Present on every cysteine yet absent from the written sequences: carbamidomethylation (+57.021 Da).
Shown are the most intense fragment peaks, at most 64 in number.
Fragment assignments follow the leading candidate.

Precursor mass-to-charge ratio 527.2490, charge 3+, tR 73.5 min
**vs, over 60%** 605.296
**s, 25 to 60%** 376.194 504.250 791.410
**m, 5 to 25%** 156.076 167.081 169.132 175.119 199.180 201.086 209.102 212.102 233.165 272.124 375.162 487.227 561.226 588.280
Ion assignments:
175.119 → y1 +R
376.194 → y3 +NS
504.250 → y4 +Q
605.296 → y5 +T
487.227 → y4-NH3
588.280 → y5-NH3
169.132 → a2
212.102 → internal PN
561.226 → internal PNYAD
Candidates:
- VPNYADDSLTQNSR: 90%
Molecular formula: C65H102N20O26; Theoretical neutral mass: 1578.7274 Da; Precursor mass error: -1.4 ppm; Explained intensity: 70%; Backbone bonds with an ion: 4 of 13; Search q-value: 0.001; Protein's organism: Pseudomonas aeruginosa; Neutral mass: 1578.725 Da; Residues the ladder does not order: V1-L9, N12-S13

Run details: The sample was obtained from Pseudomonas aeruginosa PAO1. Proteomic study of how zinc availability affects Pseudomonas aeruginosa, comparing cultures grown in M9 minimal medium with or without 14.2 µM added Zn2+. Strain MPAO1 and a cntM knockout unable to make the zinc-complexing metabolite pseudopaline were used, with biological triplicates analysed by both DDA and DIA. The sample: material: cells; medium: M9 minimal medium; time: 16 h (mid-log phase). The proteins were cleaved with trypsin. The peptides were measured on Q Exactive.